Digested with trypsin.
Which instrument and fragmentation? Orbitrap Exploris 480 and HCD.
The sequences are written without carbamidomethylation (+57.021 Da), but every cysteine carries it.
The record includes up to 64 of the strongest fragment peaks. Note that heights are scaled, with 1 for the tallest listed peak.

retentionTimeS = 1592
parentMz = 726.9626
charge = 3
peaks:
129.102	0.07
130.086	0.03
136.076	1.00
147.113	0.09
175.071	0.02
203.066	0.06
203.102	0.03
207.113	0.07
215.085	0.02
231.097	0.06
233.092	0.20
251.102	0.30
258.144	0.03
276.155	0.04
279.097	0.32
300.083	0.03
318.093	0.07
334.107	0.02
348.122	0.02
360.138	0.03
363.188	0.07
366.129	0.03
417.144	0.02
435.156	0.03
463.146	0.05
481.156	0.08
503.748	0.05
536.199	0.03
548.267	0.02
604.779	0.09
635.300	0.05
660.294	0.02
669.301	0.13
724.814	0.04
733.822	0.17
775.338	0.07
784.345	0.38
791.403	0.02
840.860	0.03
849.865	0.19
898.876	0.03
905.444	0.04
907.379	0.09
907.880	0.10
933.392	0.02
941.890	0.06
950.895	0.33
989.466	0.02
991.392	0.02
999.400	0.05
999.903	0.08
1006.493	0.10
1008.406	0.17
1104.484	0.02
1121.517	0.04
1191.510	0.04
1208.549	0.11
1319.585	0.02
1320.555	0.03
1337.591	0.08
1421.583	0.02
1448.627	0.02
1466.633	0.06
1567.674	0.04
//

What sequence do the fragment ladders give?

Given a precursor m/z of 726.9626 and a charge of 3+, the neutral mass equals 2177.866 Da.

The y-ion series, read from the C-terminus, with a start of 19.018 (water plus a proton):
y1 147.113: +128.095 = K
y2 276.155: +129.042 = E
y3 363.188: +87.033 = S
y5 548.267: +185.079 = a gap, perhaps A + N, or G + Q
y6 635.300: +87.033 = S
y7 791.403: +156.103 = R
y8 905.444: +114.041 = N
y9 1006.493: +101.049 = T
y10 1121.517: +115.024 = D
y11 1208.549: +87.032 = S
y12 1337.591: +129.042 = E
y13 1466.633: +129.042 = E
y14 1567.674: +101.041 = T
End of the y ladder to MH+: 611.20 = a gap that this step does not resolve

b ions in order from the N-terminus, measured from a proton (1.007):
b2 279.097: +278.090 = a gap, perhaps D + Y, or F + M, or M + M(+15.99)
b3 366.129: +87.032 = S
b4 481.156: +115.027 = D

Between the cleavages of b 481.156 and y 1567.674, by the precursor mass: 131.05 = M

Putting the steps together: <278.090>SDMTEESDTNRS<185.079>SEK. This is not a full sequence.

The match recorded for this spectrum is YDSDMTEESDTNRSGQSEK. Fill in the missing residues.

YD accounts for the 278.090 gap (calc. 278.090).
GQ accounts for the 185.079 gap (calc. 185.080).
Peptide mass: 2177.865 Da (calculated).

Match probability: 99%
Identified fragments:
- 147.113: y(1)
- 276.155: y(2)
- 363.188: y(3)
- 548.267: y(5)
- 635.300: y(6)
- 791.403: y(7)
- 905.444: y(8)
- 1006.493: y(9)
- 503.748: y(9)++
- 1121.517: y(10)
- 1208.549: y(11)
- 604.779: y(11)++
- 1337.591: y(12)
- 669.301: y(12)++
- 1466.633: y(13)
- 733.822: y(13)++
- 1567.674: y(14)
- 784.345: y(14)++
- 849.865: y(15)++
- 907.379: y(16)++
- 950.895: y(17)++
- 1008.406: y(18)++
- 279.097: b(2)
- 366.129: b(3)
- 481.156: b(4)
- 129.102: y(1)-H2O
- 130.086: y(1)-NH3
- 258.144: y(2)-H2O
- 989.466: y(9)-NH3
- 1104.484: y(10)-NH3
- 1319.585: y(12)-H2O
- 1320.555: y(12)-NH3
- 660.294: y(12)-H2O++
- 1448.627: y(13)-H2O
- 724.814: y(13)-H2O++
- 775.338: y(14)-H2O++
- 840.860: y(15)-H2O++
- 941.890: y(17)-H2O++
- 999.400: y(18)-H2O++
- 999.903: y(18)-NH3++
- 348.122: b(3)-H2O
- 463.146: b(4)-H2O
- 251.102: a(2)
- 175.071: internal DS-CO
- 203.066: internal DS
- 203.102: internal TE-CO
- 231.097: internal TE
- 300.083: internal DSD-H2O
- 318.093: internal DSD
- 334.107: internal SDM
- 360.138: internal TEE
- 435.156: internal SDMT
- 136.076: imm. Y
- 907.880: y(16)++ iso1